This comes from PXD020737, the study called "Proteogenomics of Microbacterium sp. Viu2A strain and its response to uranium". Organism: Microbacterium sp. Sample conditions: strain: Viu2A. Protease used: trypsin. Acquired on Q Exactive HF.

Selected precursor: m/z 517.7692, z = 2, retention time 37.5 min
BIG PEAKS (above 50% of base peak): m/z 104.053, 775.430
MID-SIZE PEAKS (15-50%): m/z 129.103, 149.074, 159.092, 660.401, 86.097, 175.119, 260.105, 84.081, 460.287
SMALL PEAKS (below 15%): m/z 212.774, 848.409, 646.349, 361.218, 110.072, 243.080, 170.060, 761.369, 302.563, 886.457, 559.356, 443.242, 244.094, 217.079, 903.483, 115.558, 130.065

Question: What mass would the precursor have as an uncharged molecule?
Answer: Multiplying (m/z − 1.00728) by 2 gives a neutral mass of 1033.524 Da.

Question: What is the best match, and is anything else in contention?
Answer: MQDTVVSVR
Estimated probability: 0.99
Next best: none

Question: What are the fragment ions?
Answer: 104.053 (imm M); 175.119 (y1); 217.079 (internal DT); 243.080 (b2-17); 244.094 (internal QD); 260.105 (b2); 361.218 (y3); 443.242 (y8-18^2); 460.287 (y4); 559.356 (y5); 660.401 (y6); 775.430 (y7); 886.457 (y8-17); 903.483 (y8)

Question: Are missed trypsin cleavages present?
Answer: No missed cleavages.

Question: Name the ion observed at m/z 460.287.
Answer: m/z: 460.287 | Ion: y4 | Description: the last 4 residues (VSVR), charge 1+

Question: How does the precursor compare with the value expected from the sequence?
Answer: The computed m/z is 517.7686; the error is therefore +1.2 ppm.

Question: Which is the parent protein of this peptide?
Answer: UPF0182 protein F6W70_05645 (F6W70_05645, A0AAD3ZZE3, Microbacterium maritypicum), residues 402 to 410 (shared; other genes: 2).